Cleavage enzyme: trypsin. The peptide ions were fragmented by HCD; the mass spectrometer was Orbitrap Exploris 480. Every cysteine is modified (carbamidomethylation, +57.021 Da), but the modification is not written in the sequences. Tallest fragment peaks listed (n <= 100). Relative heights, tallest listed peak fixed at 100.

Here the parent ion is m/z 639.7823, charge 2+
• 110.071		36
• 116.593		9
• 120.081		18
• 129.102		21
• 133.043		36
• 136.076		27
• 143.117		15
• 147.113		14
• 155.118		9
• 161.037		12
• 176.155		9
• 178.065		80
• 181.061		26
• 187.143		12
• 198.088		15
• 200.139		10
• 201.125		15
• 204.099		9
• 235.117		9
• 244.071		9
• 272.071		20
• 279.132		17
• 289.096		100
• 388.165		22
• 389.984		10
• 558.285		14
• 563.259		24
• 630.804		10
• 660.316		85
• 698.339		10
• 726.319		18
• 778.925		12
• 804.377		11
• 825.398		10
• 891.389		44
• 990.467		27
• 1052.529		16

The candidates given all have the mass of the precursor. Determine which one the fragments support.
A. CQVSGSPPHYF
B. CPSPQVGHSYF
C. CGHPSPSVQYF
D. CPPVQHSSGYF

CQVSGSPPHYF, choice A. Ion types: b and y; matched: 7 for A, 1 for B, 0 for C and 0 for D.

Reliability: secure
Assignments: 289.096: b2, 660.316: y5, 891.389: y8, 110.071: imm H, 133.043: a1, 136.076: imm Y, 990.467: y9, 563.259: y4, 388.165: b3, 272.071: b2-NH3, 120.081: imm F, 804.377: y7, 235.117: int. PH